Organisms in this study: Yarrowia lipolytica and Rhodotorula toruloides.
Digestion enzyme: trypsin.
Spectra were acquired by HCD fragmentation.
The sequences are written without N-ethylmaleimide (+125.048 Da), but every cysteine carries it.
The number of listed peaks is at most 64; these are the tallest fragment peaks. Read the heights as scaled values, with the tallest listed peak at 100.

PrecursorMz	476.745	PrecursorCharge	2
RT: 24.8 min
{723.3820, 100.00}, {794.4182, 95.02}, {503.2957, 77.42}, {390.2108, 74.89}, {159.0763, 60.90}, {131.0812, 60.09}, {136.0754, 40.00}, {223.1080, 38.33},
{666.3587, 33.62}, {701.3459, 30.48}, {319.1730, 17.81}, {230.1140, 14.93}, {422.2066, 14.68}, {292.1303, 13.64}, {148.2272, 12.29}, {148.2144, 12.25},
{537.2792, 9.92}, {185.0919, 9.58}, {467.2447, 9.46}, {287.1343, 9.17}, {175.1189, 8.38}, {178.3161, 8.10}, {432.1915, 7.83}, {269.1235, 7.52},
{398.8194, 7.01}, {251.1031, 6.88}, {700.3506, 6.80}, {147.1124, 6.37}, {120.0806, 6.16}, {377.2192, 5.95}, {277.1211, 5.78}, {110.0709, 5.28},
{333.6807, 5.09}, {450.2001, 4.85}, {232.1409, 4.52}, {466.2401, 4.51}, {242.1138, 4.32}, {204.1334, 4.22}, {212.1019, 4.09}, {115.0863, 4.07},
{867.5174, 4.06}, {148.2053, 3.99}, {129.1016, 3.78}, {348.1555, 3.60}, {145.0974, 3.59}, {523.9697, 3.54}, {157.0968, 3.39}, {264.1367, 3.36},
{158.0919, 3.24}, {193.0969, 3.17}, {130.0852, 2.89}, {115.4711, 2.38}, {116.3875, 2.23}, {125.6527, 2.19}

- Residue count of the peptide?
  A total of 10 residues.

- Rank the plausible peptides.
  SAAGYIASGR
Chance of being right: 99%

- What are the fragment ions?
  723.3820 → y7
794.4182 → y8
503.2957 → y5
390.2108 → y4
159.0763 → b2
131.0812 → a2
136.0754 → imm(Y)
666.3587 → y6
319.1730 → y3
230.1140 → b3
422.2066 → a5
292.1303 → internal AGY
287.1343 → b4
175.1189 → y1
432.1915 → b5-H2O
269.1235 → b4-H2O
333.6807 → y6++
450.2001 → b5
232.1409 → y2
212.1019 → b3-H2O
158.0919 → y1-NH3

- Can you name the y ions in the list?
  y1, y2, y3, y4, y5, y6, y7 and y8.

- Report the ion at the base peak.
  At m/z 723.3820: y7, corresponding to the last 7 residues (GYIASGR), charge 1+.